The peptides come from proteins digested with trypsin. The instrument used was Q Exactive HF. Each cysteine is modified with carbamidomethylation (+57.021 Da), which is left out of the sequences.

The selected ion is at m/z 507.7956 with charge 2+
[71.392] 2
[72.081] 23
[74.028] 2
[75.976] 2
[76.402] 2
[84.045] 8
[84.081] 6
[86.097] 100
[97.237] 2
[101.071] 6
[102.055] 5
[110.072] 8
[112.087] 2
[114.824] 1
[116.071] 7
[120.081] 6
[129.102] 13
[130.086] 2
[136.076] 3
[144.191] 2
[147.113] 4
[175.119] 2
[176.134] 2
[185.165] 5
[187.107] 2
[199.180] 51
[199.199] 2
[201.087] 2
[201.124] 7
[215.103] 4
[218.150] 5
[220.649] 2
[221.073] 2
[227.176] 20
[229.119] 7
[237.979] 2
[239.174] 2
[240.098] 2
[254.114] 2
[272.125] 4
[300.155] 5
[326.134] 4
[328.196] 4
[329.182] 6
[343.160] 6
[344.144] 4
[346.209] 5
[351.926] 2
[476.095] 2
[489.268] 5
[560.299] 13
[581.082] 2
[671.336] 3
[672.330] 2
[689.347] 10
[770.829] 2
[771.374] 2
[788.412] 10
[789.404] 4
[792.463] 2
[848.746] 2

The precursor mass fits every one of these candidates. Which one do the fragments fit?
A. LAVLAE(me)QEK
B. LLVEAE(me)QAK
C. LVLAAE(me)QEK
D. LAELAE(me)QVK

Choose B, LLVEAE(me)QAK.

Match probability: 0.90
Fragment annotation:
y1+	147.113
y2+	218.150
y3+	346.209
y4+	489.268
y5+	560.299
y6+	689.347
y7+	788.412
b2+	227.176
y1-H2O+	129.102
y1-NH3+	130.086
y2-NH3+	201.124
y3-H2O+	328.196
y3-NH3+	329.182
y6-H2O+	671.336
a2+	199.180
AE(me)-CO internal	187.107
EA internal	201.087
AE(me) internal	215.103
VE internal	229.119
E(me)Q-H2O internal	254.114
E(me)Q internal	272.125
VEA internal	300.155
EAE(me)-H2O internal	326.134
AE(me)Q internal	343.160
EAE(me) internal	344.144
imm V	72.081
imm E-H2O	84.045
imm K-NH3	84.081
imm L/I	86.097
imm Q	101.071
imm E	102.055